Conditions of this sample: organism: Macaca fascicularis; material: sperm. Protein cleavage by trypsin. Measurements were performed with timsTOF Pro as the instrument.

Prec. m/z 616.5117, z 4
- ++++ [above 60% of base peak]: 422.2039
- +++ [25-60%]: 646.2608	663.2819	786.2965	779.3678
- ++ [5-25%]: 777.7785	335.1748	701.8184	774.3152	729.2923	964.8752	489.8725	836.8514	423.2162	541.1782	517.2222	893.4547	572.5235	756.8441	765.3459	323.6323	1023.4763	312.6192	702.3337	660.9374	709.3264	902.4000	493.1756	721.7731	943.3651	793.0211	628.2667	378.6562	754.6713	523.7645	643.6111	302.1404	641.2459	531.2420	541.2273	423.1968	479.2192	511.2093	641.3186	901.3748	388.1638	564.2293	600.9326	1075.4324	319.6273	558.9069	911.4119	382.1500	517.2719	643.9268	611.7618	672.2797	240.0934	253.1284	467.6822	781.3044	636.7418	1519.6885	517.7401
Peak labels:
* 335.17 = y3 +GMK
* 422.20 = y4 +S
* 779.37 = y7 +D[Dehydrated]FI
* 765.35 = y13 2+
* 517.22 = b5
* 646.26 = b6 +E
* 323.63 = b6 2+
* 774.32 = b7 +Q
* 467.68 = b8 2+ +C[Carbamidomethyl]
* 721.77 = b12 2+
* 786.30 = b13 2+ +E
* 964.88 = b16 2+ +LD[Dehydrated]F
* 729.29 = b19 3+ +ISG
* 517.27 = y5-H2O
* 756.84 = y13-NH3 2+
* 836.85 = y14-NH3 2+
* 378.66 = b7-H2O 2+
* 777.78 = b13-NH3 2+
* 541.18 = int C[Carbamidomethyl]QDH
Peptide call: SDKGEEQC[Carbamidomethyl]QDHQELD[Dehydrated]FISGMK
Confidence: very likely, 85%
Other candidates: none of these [long shot, 15%]
Formula: C101H155N29O39S2 | Monoisotopic mass: 2462.0478 Da | Precursor mass error: -12.2 ppm | Matched intensity: 43% | Cleavages seen: 11 of 20 | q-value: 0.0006 | Observed mass: 2462.018 Da | Stretches of unproven order: S1-E5, Q9-Q12, D15-F16, M20-K21